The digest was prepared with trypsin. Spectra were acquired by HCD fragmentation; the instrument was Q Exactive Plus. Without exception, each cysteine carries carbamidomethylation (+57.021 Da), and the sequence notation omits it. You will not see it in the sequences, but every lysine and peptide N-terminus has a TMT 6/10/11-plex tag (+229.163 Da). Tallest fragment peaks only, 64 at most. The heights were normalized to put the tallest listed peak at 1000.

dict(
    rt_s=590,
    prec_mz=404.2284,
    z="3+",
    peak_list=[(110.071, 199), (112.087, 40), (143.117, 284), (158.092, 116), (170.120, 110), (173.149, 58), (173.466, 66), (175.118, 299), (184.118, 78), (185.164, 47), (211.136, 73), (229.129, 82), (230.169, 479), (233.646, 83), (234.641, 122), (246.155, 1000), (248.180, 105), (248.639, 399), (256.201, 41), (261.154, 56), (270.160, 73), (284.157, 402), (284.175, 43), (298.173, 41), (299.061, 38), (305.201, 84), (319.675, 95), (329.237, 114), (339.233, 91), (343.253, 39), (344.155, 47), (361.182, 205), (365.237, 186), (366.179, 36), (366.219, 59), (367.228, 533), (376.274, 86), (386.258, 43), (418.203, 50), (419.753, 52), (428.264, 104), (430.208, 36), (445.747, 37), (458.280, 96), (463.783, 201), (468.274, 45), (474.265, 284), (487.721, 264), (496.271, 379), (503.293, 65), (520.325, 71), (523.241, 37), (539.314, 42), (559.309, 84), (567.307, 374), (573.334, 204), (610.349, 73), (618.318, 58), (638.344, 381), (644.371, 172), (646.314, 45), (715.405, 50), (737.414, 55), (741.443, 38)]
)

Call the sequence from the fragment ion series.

Precursor: m/z 404.2284; charge: 3+; neutral mass: 1209.663 Da.

y ions in order from the C-terminus, measured from water plus a proton (19.018):
y1 175.118: +156.100 = R
y2 246.155: +71.037 = A
y3 361.182: +115.027 = tentatively D
y4 474.265: +113.083 = L/I
y5 573.334: +99.069 = V
y6 644.371: +71.037 = A
y7 715.405: +71.034 = A
Delta mass, final y ion to intact peptide (MH+): 495.27 = possibly E + H, after taking off the terminal +229.16

From a start of one proton (1.007), the b ions read from the N-terminal end:
b1 367.228: +366.221 = H with the terminal +229.16
b2 496.271: +129.043 = E
b3 567.307: +71.036 = A
b4 638.344: +71.037 = A
b5 737.414: +99.070 = V

These steps get as far as HEAAVL<gap 115.027>AR, leaving the gaps open. L is written for L/I.

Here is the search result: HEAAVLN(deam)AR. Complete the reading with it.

- N(deam): calculated 115.027, observed 115.027
The whole peptide comes to 1209.667 Da, against 1209.663 measured.

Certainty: 99%
What each peak is: 110.071 is H immonium | 112.087 is R-17 immonium | 158.092 is y1-17 | 175.118 is y1 | 184.118 is b1^2 | 229.129 is y2-17 | 230.169 is tag ion | 246.155 is y2 | 248.639 is b2^2 | 284.157 is b3^2 | 319.675 is b4^2 | 339.233 is a1 | 344.155 is y3-17 | 361.182 is y3 | 367.228 is b1 | 468.274 is a2 | 474.265 is y4 | 496.271 is b2 | 539.314 is a3 | 567.307 is b3 | 573.334 is y5 | 610.349 is a4 | 638.344 is b4 | 644.371 is y6 | 715.405 is y7 | 737.414 is b5